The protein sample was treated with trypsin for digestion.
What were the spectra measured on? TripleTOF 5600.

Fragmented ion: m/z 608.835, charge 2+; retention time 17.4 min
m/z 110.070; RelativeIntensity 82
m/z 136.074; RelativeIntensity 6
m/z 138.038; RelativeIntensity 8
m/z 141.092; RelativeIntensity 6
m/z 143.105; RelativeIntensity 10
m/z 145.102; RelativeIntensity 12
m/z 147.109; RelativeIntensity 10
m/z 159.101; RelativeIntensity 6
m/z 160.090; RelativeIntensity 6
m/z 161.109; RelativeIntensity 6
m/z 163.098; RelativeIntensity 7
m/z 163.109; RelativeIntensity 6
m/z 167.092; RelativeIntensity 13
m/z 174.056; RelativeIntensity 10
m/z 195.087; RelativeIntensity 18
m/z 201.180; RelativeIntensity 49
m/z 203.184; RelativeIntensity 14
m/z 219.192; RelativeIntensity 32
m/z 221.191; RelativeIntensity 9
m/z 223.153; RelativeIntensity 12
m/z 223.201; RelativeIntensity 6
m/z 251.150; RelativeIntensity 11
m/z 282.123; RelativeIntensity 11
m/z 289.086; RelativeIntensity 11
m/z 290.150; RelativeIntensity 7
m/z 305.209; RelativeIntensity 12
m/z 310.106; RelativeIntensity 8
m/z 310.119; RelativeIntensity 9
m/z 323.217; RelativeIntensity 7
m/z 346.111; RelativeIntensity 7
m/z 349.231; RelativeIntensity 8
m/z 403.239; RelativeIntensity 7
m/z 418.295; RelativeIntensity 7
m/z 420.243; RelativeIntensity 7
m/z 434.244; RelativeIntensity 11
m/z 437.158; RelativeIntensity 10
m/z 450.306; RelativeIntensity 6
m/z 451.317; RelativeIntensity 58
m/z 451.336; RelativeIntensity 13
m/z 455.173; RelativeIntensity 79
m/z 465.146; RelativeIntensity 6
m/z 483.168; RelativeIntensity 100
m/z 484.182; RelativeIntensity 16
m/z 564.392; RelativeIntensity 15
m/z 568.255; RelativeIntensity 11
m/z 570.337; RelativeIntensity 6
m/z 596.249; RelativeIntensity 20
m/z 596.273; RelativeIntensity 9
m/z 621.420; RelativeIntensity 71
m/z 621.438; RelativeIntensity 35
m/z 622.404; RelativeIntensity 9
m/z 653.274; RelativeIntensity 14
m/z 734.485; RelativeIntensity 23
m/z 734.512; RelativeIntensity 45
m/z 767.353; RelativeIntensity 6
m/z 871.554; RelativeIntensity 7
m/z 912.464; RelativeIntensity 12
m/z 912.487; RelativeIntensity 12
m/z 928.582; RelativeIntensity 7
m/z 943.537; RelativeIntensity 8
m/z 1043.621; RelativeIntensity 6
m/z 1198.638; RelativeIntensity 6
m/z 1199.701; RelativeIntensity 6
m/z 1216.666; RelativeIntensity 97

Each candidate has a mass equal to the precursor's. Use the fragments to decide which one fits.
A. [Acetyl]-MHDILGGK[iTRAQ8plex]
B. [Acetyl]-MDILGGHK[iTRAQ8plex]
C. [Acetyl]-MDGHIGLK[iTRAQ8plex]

Answer: C
Per candidate, the matched b and y ions number 3 for A, 5 for B and 13 for C.

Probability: 99%
Ion assignments: 110.07 imm H | 174.06 b_1 | 289.09 b_2 | 346.11 b_3 | 451.32 y_1 | 455.17 a_4 | 465.15 b_4-H2O | 483.17 b_4 | 564.39 y_2 | 568.26 a_5 | 596.25 b_5 | 621.42 y_3 | 653.27 b_6 | 734.51 y_4 | 871.55 y_5 | 928.58 y_6 | 1043.62 y_7 | 1216.67 precursor